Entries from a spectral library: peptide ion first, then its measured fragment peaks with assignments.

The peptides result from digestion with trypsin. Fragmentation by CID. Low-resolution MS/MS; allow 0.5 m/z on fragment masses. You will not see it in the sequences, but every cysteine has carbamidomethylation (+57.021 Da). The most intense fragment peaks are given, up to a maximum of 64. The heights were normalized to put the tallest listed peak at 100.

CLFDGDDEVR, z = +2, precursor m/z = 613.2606
246.03	4.3
274.14	4.1
293.96	1.9
385.01	3.4
402.02	1.7
421.15	1.7
431.00	2.0
447.05	1.4
473.27	1.4
475.13	1.4
504.53	1.8
522.12	1.4
527.84	1.4
531.25	1.7
536.18	1.6
555.52	1.5
556.74	7.5
559.91	3.2
561.13	2.0
564.13	2.6
566.49	4.6
567.31	2.3
569.30	1.7
572.58	2.8
576.50	1.5
577.93	35.9
578.75	9.5
581.40	1.6
585.48	1.4
586.45	3.5
587.49	1.4
588.95	1.7
590.11	3.0
591.14	2.7
593.09	3.8
593.95	2.2
594.55	2.2
595.15	14.8
596.02	100.0
596.95	17.6
597.85	1.5
600.61	2.8
601.82	7.7
602.88	5.5
604.06	16.2 prec-H2O++
604.72	6.5
633.31	4.0 y5
634.24	2.4
682.20	2.9
687.88	1.8
690.33	5.3
704.36	1.5
728.32	1.4
795.32	4.1 a7
803.59	1.5
804.43	2.0
805.26	5.7
806.17	1.6
810.52	2.3
812.40	2.5
908.46	1.6
952.39	17.0 y8
953.54	3.6 y8 isotope
1015.40	1.9
Assignment confidence: 98%

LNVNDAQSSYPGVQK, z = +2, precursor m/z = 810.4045
528.32	86.5 y5
529.32	10.5 y5 isotope
581.13	10.0
582.20	6.2
583.07	7.0
596.22	8.3
597.97	6.3
598.92	36.1
599.87	26.2
610.26	7.0 b6-NH3
633.66	10.9
634.60	6.8
691.44	26.6 y6
692.29	6.2 y6 isotope
696.99	11.3 y13++
703.85	16.6
712.15	8.5
717.07	5.9
728.19	11.3
729.25	8.0
737.20	6.5
738.40	11.6 b7-NH3
743.59	7.6
748.50	6.8
751.98	7.3
755.36	9.8 b7
756.46	8.3
758.27	32.2
761.49	8.8
766.38	9.0
769.03	11.2
774.18	12.1
775.32	14.4
776.24	6.2
777.20	9.1
778.46	17.6 y7
783.02	14.9
787.75	13.0
790.48	10.6
791.41	9.6
792.28	29.3
793.06	100.0
794.09	18.6
798.43	6.7
801.53	31.4 prec-H2O++
865.42	33.8 y8
866.49	15.4 y8 isotope
923.61	6.5
929.41	12.4 b9
993.46	20.0 y9
1031.13	5.9
1032.49	6.8
1038.43	8.6
1057.46	11.1
1058.28	9.0
1064.51	14.8 y10
1074.50	14.5 b10-H2O
1075.47	13.9
1092.53	33.5 b10
1093.43	11.5 b10 isotope
1112.88	15.1
1179.59	9.8 y11
1293.62	10.4 y12
1345.60	5.8 b13
Assignment confidence: 99%

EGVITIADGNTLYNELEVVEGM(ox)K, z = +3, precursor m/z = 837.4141
351.15	19.0 y3
480.22	42.0 y4
579.18	48.1 y5
595.31	17.6 b6-H2O
613.44	18.9 b6
664.51	14.0
678.32	39.3 y6
708.35	17.1
745.16	42.2
764.75	14.6
766.23	15.0
787.87	38.1
789.26	21.8 y7-H2O
796.06	86.3 b15++
797.28	35.8
798.54	14.8
799.36	32.7 b8
801.91	66.7
802.92	21.4
804.26	30.3
807.33	44.0 y7
808.37	15.7 y7 isotope
809.78	28.6
810.63	42.4
816.27	49.6
818.66	54.5
819.46	88.0
820.30	30.6
821.11	14.3
821.95	21.7
823.08	15.3
825.23	50.7
826.07	54.5
828.16	20.6 y14++
852.56	19.6 b16++
901.52	19.3
908.46	33.9
914.03	31.7 y16++
917.21	85.5 b17++
918.11	16.0
920.40	28.9 y8
937.75	16.1
940.69	16.2
947.43	24.7
948.64	33.3
949.65	79.1 y17++
950.45	16.4
966.56	86.9 b18++
1006.24	45.0 y18++
1016.18	85.2 b19++
1017.19	21.7
1018.76	14.6
1021.67	18.6
1049.53	23.1 y9
1056.69	28.0 y19++
1071.64	31.0 b11 or b20-H2O++
1080.64	40.6 b20++
1109.27	40.3 b21++
1160.46	19.4
1173.72	16.9 b22-H2O++
1174.78	100.0
1183.17	20.1
1184.46	15.6 b12
1347.62	16.3 b13
Assignment confidence: 99%

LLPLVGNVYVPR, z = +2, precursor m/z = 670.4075
272.11	21.8 y2
371.21	25.1 y3
385.22	7.7
432.16	4.2
514.32	4.2
534.30	10.0 y4
536.33	10.7 b5
557.23	100.0 y10++
557.85	62.9
621.98	11.1
627.04	5.1
634.86	12.7
635.92	5.2
643.73	4.7
644.71	6.5
649.14	5.0
650.04	6.0
651.07	4.1
652.37	10.7
653.13	5.6
654.15	4.2
656.64	7.3
657.72	5.8
658.56	25.8
659.31	11.0
660.77	9.4
661.58	39.6 prec-H2O++
662.59	6.4
685.31	11.8
686.36	7.8
704.55	6.8
706.84	5.4
716.36	5.3
752.69	4.5
758.87	4.4
761.56	10.4
762.68	4.4
764.76	14.4
765.40	9.0
768.27	6.8
769.11	6.0
777.69	5.4
796.76	7.0
802.69	27.3
803.42	10.4
804.51	23.2 y7
805.58	7.4 y7 isotope
806.42	7.7 b8
824.13	9.1
825.11	7.0
826.08	4.1
874.63	13.7
875.51	7.3
881.73	12.7
882.59	11.2
903.52	4.7 y8
931.76	10.4
932.46	9.2
969.54	31.1 b9
970.53	9.0 b9 isotope
996.87	6.1
1068.57	31.5 b10
1069.55	14.3 b10 isotope
1113.65	5.5 y10
Assignment confidence: 99%

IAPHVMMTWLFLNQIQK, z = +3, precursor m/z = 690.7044
445.51	5.1
476.26	6.8
502.33	5.8 y8++
516.22	5.2 y4
525.31	7.8
532.18	5.7
534.26	9.2 b9++
559.26	16.0
560.30	6.6
572.41	5.2
573.59	9.7
576.80	8.2
591.01	19.6 b10++
607.86	5.0
614.82	5.5
624.08	8.1
629.27	6.5
630.24	22.6 y5
631.21	6.1
633.45	6.0
649.07	5.8
655.22	11.1
656.01	8.1
657.59	10.9
658.37	7.8
661.32	5.6
662.34	4.9
663.59	13.4
664.46	25.7 b11++
665.47	5.9
668.81	7.1
672.06	12.5
673.04	10.1
673.92	9.6
676.73	8.3
679.31	18.2
680.37	10.3
681.62	23.9
700.34	5.1
721.07	20.4 b12++
721.95	5.3
743.38	9.4 y6
744.41	5.1 y6 isotope
777.71	5.7
804.38	9.8
805.38	5.0
808.59	5.8
820.37	11.0
826.53	5.6 y13++
832.50	6.0
841.97	12.5 b14++
848.67	7.9
890.49	16.4 y7
891.57	6.0 y7 isotope
898.36	10.0 b15++
899.08	21.2
918.47	5.2
954.21	17.4
962.68	100.0 b16++
963.48	16.7
1049.41	5.6 b9-H2O
1161.47	7.9
1162.48	8.8
1233.57	6.2
Assignment confidence: 90%
Other candidates: IAPHVMMTWIFLNQIQK (prob. 5%)